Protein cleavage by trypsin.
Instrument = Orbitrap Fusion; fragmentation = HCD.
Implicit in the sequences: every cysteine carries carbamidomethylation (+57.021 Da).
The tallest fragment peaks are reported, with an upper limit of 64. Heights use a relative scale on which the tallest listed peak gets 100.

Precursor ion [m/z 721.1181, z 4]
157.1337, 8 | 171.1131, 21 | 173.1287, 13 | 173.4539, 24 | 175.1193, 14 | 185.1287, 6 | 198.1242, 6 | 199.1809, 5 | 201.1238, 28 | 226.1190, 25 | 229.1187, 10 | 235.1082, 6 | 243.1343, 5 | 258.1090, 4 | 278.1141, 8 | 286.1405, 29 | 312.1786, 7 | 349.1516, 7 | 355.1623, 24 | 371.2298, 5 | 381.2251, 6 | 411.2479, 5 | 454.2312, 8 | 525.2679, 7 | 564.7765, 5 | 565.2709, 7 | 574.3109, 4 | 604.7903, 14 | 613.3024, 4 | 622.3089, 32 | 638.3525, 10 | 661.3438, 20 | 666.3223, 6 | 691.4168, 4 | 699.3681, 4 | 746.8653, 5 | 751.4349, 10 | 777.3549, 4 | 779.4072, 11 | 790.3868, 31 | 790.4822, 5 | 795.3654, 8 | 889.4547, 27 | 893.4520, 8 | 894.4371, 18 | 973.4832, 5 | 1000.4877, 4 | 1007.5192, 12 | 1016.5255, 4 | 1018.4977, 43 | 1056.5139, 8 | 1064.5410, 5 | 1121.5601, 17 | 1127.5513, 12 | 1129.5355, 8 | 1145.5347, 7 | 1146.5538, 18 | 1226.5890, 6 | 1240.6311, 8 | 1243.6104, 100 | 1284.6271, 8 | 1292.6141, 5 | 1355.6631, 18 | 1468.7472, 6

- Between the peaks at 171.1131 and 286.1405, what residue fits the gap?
  The separation is 115.0274, consistent with aspartate (D) at residue mass 115.0269.

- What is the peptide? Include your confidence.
  GIDINDLSHVINYAIPQEVESYVHR [almost certain]

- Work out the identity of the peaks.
  157.1337  int AI-28
171.1131  b2
173.1287  int LS-28
175.1193  y1
185.1287  int AI
198.1242  int PQ-28
201.1238  int LS
226.1190  int PQ
229.1187  int ID
235.1082  int YA
258.1090  int QE
278.1141  int NY
286.1405  b3
312.1786  y2
349.1516  int NYA
355.1623  int PQE
411.2479  y3
454.2312  int PQEV
564.7765  y9-18(2+)
565.2709  y9-17(2+)
574.3109  y4
613.3024  y10-18(2+)
622.3089  y10(2+)
661.3438  y5
790.3868  y6
889.4547  y7
1000.4877  y8-18
1018.4977  y8
1064.5410  b10
1129.5355  y9-17
1146.5538  y9
1226.5890  y10-17
1243.6104  y10